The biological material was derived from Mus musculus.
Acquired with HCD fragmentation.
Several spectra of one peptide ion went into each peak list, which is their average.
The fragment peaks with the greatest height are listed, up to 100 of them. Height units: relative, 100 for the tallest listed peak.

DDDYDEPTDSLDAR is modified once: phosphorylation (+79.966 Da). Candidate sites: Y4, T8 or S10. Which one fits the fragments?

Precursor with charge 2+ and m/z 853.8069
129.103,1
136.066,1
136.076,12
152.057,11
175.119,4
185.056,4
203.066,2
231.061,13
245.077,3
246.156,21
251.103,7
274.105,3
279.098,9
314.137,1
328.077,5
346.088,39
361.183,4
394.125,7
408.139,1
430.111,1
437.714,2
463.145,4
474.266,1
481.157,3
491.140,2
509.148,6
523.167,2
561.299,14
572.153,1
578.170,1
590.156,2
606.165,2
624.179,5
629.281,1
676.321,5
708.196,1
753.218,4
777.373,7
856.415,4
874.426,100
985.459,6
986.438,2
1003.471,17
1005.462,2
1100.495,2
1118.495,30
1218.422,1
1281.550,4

The modified residue is Y4: DDDY[+79.9663]DEPTDSLDAR. Placement on Y4 fits y8 at 874.426, y9 at 1003.471 and y10 at 1118.495; placement on T8 does not. It is Y4, and not S10, that fits y8 at 874.426, y9 at 1003.471 and y10 at 1118.495.

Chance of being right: 99%
Peak annotations: 136.076 imm. Y; 175.119 y1; 203.066 a2; 231.061 b2; 245.077 int. DE; 246.156 y2; 314.137 int. PTD; 328.077 b3-H2O; 346.088 b3; 361.183 y3; 437.714 y8^2; 474.266 y4; 561.299 y5; 629.281 int. PTDSLD; 676.321 y6; 777.373 y7; 856.415 y8-H2O; 874.426 y8; 985.459 y9-H2O; 986.438 y9-NH3; 1003.471 y9; 1100.495 y10-H2O; 1118.495 y10